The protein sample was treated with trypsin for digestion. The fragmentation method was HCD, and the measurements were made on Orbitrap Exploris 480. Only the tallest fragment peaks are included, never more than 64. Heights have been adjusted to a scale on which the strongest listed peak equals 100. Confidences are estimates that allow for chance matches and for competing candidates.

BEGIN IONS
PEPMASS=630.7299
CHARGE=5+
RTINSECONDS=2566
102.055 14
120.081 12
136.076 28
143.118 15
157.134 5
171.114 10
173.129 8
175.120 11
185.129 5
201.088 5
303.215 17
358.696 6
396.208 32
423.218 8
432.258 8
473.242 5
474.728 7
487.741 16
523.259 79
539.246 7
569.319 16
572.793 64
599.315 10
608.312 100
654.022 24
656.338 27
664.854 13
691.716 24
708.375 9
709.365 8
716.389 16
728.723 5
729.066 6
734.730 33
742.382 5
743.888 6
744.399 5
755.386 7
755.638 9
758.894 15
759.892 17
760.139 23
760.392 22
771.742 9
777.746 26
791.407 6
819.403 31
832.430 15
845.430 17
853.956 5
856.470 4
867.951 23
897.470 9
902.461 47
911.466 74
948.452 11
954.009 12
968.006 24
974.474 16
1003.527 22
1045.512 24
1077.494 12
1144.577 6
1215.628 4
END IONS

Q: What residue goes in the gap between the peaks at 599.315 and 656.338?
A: Between the peaks lies a gap of 57.023, matching glycine (G), for which the residue mass is 57.021.

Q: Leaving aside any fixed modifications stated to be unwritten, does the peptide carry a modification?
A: Modifications to report: none.

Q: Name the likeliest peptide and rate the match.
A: IAREEGYEEIARVFASIAVAEEFHEKR (0.99)

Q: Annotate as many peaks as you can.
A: y1 +R (175.120) | y2 +K (303.215) | y3 +E (432.258) | y4 +H (569.319) | y5 +F (716.389) | y5 2+ (358.696) | y6 +E (845.430) | y6 2+ (423.218) | y7 +E (974.474) | y7 2+ (487.741) | y8 +A (1045.512) | y8 2+ (523.259) | y9 +V (1144.577) | y9 2+ (572.793) | y10 +A (1215.628) | y10 2+ (608.312) | y11 2+ +I (664.854) | y12 2+ +S (708.375) | y13 2+ +A (743.888) | y17 3+ (654.022) | y18 3+ +I (691.716) | y19 3+ +E (734.730) | y20 3+ +E (777.746) | b2 +IA (185.129) | b5 +REE (599.315) | b6 +G (656.338) | b7 +Y (819.403) | b8 +E (948.452) | b8 2+ (474.728) | b9 +E (1077.494) | b9 2+ (539.246) | b12 2+ +IAR (709.365) | b12 3+ (473.242) | b13 2+ +V (758.894) | b14 2+ +F (832.430) | b15 2+ +A (867.951) | b16 2+ +S (911.466) | b17 2+ +I (968.006) | b18 2+ +A (1003.527) | b16-H2O 2+ (902.461) | a2 (157.134) | a7 (791.407) | internal-AV-CO (143.118) | internal-AV (171.114) | internal-AE (201.088) | Imm-E (102.055) | Imm-F (120.081) | Imm-Y (136.076)

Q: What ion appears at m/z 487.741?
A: The peak at m/z 487.741 belongs to y7 2+, i.e. the last 7 residues (EEFHEKR), charge 2+.

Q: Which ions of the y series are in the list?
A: y1, y2, y3, y4, y5, y6, y7, y8, y9, y10, y11, y12, y13, y17, y18, y19 and y20.